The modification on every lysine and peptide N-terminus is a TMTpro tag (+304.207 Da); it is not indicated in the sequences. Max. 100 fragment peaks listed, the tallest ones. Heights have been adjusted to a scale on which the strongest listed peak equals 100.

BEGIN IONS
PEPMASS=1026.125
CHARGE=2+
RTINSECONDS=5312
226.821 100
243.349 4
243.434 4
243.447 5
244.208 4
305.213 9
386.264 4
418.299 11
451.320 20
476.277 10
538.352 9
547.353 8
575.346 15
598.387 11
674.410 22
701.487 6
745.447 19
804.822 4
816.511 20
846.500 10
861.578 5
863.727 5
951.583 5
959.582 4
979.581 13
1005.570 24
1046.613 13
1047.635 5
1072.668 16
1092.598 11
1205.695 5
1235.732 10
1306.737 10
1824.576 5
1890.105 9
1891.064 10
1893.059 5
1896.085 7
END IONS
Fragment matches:
305.21	tag ion
418.30	b1
451.32	y1
538.35	y2
701.49	b4
816.51	b5
861.58	y5
951.58	a6
979.58	b6
1072.67	y8
1235.73	y9
Top candidate: LLGLDYPGGPLLSK
Match confidence: 0.99
PTMs: only the fixed ones | Molecular formula: C84[13C]14H161N17[15N]4O25 | Theoretical neutral mass: 2050.2324 Da | Bonds covered: 7 of 13 | Residues the ladder does not order: L2-L4, P7-G9, P10-L12

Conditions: Digestion of the proteins employed trypsin. The instrument in this experiment was Orbitrap Fusion Lumos.